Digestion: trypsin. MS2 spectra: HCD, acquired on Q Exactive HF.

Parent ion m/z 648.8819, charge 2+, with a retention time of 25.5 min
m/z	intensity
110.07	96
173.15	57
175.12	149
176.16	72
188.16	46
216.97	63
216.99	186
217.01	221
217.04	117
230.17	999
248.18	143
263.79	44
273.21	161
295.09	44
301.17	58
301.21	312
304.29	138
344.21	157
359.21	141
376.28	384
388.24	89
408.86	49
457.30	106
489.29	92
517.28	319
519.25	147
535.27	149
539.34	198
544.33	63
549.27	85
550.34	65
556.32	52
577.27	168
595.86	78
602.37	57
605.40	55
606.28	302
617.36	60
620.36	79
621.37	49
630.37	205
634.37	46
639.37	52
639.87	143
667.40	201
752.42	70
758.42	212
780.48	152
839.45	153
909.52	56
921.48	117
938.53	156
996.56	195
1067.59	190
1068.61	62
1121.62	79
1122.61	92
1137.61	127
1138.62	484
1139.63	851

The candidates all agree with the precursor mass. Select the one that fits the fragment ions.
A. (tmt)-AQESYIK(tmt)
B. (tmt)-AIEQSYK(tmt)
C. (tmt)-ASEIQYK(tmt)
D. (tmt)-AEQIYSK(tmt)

Candidate C, (tmt)-ASEIQYK(tmt).

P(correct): 99%
Labelled peaks: 230.17: whole tag, 273.21: a1, 301.21: b1, 376.28: y1, 388.24: b2, 489.29: a3, 517.28: b3, 539.34: y2, 602.37: a4, 630.37: b4, 639.87: p-H2O^2, 667.40: y3, 758.42: b5, 780.48: y4, 909.52: y5, 921.48: b6, 996.56: y6